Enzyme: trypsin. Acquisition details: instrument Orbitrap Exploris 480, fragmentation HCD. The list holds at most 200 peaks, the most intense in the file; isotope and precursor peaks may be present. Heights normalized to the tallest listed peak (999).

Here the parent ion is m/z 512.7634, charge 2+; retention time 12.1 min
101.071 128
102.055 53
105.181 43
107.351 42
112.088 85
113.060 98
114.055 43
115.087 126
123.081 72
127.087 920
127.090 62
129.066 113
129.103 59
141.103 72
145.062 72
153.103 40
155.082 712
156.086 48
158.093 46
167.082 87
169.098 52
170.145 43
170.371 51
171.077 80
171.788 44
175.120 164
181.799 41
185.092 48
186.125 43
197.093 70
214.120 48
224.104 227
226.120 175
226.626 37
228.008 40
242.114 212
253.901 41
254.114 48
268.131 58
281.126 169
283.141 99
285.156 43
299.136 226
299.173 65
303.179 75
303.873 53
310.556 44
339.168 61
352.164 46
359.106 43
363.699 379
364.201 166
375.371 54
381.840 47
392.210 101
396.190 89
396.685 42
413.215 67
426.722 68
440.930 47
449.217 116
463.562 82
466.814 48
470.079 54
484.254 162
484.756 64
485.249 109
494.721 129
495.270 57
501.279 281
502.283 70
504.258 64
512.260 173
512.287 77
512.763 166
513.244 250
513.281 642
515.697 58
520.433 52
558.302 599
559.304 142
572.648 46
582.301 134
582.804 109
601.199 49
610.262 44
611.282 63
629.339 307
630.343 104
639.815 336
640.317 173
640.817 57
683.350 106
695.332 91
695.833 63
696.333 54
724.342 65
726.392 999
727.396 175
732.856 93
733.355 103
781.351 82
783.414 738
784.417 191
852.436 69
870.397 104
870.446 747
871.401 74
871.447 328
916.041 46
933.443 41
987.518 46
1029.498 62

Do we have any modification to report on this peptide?
No modification to report.

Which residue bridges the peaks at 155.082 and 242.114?
With a residue mass of 87.032, serine (S) matches the gap of 87.032.

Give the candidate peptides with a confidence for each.
1) GPSGPAGPTGAR (0.99)

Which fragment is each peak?
175.120 (y1) | 303.179 (y3) | 501.279 (y5) | 558.302 (y6) | 629.339 (y7) | 726.392 (y8) | 363.699 (y8^2+) | 783.414 (y9) | 392.210 (y9^2+) | 870.446 (y10) | 484.254 (y11^2+) | 155.082 (b2) | 242.114 (b3) | 299.136 (b4) | 396.190 (b5) | 158.093 (y1-NH3) | 852.436 (y10-H2O) | 426.722 (y10-H2O^2+) | 224.104 (b3-H2O) | 281.126 (b4-H2O) | 449.217 (b6-H2O) | 127.087 (a2) | 214.120 (a3) | 512.763 (precursor^2+) | 101.071 (AG-CO internal) | 129.066 (AG internal) | 141.103 (PA-CO internal) | 145.062 (SG internal) | 167.082 (PS-H2O internal) | 169.098 (PA internal) | 185.092 (PS internal) | 226.120 (GPA internal) | 283.141 (GPAG internal) | 339.168 (PSGP internal) | 112.088 (imm(R-NH3)) | 156.086 (b2 iso1) | 364.201 (y8^2+ iso1) | 484.756 (y11^2+ iso1) | 502.283 (y5 iso1) | 559.304 (y6 iso1) | 630.343 (y7 iso1) | 727.396 (y8 iso1) | 784.417 (y9 iso1) | 871.447 (y10 iso1)

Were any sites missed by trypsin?
None were missed.

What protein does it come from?
Collagen type I alpha 1 chain (COL1A1, A0A8C8Y4U8, Panthera leo), residues 782 to 793 (not unique: other genes encoding it, 2).

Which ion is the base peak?
The signal at m/z 726.392 is annotated y8: the last 8 residues (PAGPTGAR), charge 1+.